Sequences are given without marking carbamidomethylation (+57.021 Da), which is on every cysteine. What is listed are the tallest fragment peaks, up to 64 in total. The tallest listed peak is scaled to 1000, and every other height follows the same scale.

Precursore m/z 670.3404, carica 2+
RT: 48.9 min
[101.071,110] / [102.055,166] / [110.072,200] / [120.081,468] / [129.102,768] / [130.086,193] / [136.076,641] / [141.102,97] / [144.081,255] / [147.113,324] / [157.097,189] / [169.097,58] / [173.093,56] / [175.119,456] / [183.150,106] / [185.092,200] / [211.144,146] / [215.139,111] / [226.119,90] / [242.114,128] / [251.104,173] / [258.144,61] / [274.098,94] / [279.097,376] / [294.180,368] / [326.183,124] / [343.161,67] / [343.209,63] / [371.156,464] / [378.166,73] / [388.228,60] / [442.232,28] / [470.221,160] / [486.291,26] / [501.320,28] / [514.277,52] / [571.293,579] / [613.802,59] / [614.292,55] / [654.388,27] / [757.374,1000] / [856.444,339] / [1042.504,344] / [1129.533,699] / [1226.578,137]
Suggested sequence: IPSGEVWGGNPAR (very high, 99%)
Modified residues: none; Chemical formula: C59H90N18O18; Theoretical neutral mass: 1338.6680 Da; Precursor mass error: -1.3 ppm; Intensity explained: 54%; Source protein: Gamma carbonic anhydrase 1, mitochondrial (GAMMACA1, Q9FWR5); Protein's organism: Arabidopsis thaliana; Precursor neutral mass: 1338.666 Da
Peak annotations:
[101.071,110] <?> / [102.055,166] <E immonium> / [110.072,200] <?> / [120.081,468] <?> / [129.102,768] <?> / [130.086,193] <?> / [136.076,641] <?> / [141.102,97] <int PA-CO> / [144.081,255] <?> / [147.113,324] <?> / [157.097,189] <int PS-CO> / [169.097,58] <int PA> / [173.093,56] <?> / [175.119,456] <y1> / [183.150,106] <a2> / [185.092,200] <int PS> / [211.144,146] <b2> / [215.139,111] <?> / [226.119,90] <?> / [242.114,128] <int PSG> / [251.104,173] <?> / [258.144,61] <?> / [274.098,94] <?> / [279.097,376] <?> / [294.180,368] <?> / [326.183,124] <y3-NH3> / [343.161,67] <?> / [343.209,63] <y3> / [371.156,464] <int PSGE> / [378.166,73] <?> / [388.228,60] <?> / [442.232,28] <?> / [470.221,160] <int PSGEV> / [486.291,26] <?> / [501.320,28] <?> / [514.277,52] <y5> / [571.293,579] <y6> / [613.802,59] <y12²⁺> / [614.292,55] <?> / [654.388,27] <?> / [757.374,1000] <y7> / [856.444,339] <y8> / [1042.504,344] <y10> / [1129.533,699] <y11> / [1226.578,137] <y12>

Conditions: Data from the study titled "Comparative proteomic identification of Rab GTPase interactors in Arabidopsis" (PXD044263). Source species: Arabidopsis thaliana. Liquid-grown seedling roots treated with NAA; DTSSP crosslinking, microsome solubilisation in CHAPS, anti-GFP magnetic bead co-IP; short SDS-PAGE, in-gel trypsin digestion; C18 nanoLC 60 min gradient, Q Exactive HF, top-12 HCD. Experimental condition: strain: Col-0; material: roots; treatment: naphthyl acetic acid; dose: 5 µM; time: 3 days after treatment (17 days growth); medium: 0.3x Murashige and Skoog, 1% sucrose, liquid; extract: anti-GFP co-immunoprecipitation of crosslinked microsomes. Proteins were cut into peptides with trypsin.